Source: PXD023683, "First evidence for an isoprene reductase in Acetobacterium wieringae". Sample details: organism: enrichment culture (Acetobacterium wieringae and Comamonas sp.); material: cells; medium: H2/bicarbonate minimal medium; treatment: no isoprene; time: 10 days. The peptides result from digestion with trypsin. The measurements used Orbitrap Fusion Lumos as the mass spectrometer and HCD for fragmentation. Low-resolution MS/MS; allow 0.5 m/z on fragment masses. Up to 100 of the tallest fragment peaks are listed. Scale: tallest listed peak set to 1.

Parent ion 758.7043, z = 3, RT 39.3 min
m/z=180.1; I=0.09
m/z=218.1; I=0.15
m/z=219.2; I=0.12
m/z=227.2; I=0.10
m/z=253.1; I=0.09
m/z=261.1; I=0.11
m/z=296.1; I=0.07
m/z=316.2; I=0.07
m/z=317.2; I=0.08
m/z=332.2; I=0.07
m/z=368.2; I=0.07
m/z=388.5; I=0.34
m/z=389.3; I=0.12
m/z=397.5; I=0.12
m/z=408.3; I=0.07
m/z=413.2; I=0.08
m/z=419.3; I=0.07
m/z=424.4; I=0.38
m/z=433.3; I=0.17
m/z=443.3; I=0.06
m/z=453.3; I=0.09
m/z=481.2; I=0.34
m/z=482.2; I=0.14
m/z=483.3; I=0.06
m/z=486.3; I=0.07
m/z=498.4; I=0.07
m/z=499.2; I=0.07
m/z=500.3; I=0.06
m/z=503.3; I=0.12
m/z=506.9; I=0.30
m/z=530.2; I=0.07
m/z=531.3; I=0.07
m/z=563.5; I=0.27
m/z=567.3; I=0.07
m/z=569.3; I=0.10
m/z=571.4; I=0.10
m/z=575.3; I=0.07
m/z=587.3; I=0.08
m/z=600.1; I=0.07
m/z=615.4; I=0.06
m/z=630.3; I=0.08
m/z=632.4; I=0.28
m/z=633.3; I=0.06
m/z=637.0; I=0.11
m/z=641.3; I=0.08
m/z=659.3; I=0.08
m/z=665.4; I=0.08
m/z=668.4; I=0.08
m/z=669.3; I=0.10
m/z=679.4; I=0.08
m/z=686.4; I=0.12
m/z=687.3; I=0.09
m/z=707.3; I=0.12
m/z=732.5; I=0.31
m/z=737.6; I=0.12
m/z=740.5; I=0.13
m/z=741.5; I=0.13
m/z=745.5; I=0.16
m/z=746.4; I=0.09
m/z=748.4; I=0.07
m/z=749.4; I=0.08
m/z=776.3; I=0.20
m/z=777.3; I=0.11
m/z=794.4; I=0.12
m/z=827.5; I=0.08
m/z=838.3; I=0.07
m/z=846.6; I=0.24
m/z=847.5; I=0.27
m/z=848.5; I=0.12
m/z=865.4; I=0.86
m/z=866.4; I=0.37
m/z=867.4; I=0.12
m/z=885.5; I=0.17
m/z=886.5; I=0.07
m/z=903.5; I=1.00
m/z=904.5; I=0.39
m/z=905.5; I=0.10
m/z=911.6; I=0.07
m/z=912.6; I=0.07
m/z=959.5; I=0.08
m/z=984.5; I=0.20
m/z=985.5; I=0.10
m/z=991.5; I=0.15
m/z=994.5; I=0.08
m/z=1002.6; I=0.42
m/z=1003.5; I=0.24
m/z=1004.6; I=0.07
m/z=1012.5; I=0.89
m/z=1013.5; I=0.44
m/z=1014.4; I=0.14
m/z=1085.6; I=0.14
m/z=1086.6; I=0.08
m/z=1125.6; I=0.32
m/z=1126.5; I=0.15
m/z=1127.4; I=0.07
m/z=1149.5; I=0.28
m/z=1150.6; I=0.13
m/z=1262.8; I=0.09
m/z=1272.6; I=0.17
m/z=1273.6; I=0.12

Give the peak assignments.
218.1 = y2, 388.5 = y4, 503.3 = y5, 745.5 = y7, 846.6 = y8, 903.5 = y9, 1002.6 = y10, 1149.5 = y11, 575.3 = y11++, 1262.8 = y12, 253.1 = b2, 368.2 = b3, 481.2 = b4, 707.3 = b6, 794.4 = b7, 865.4 = b8, 433.3 = b8++, 1012.5 = b9, 506.9 = b9++, 1125.6 = b10, 563.5 = b10++, 1272.6 = b11, 637.0 = b11++, 686.4 = b12++, 486.3 = y5-NH3, 615.4 = y6-NH3, 885.5 = y9-H2O, 847.5 = b8-H2O, 994.5 = b9-H2O, 453.3 = a4, 317.2 = y3 or y6++, 984.5 = a9 or y10-H2O, 482.2 = b4 isotope, 746.4 = y7 isotope, 848.5 = b8-H2O isotope, 866.4 = b8 isotope, 904.5 = y9 isotope, 1003.5 = y10 isotope, 1013.5 = b9 isotope, 1126.5 = b10 isotope, 1150.6 = y11 isotope, 1273.6 = b11 isotope

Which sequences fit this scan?
HDDLPESAFLM[Oxidation]VGTIEDAVAK, probability 99%

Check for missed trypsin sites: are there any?
Missed cleavages: none.

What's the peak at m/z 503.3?
m/z 503.3 corresponds to y5, i.e. the last 5 residues (DAVAK), charge 1+.

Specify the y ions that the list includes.
y2, y4, y5, y7, y8, y9, y10, y11 and y12.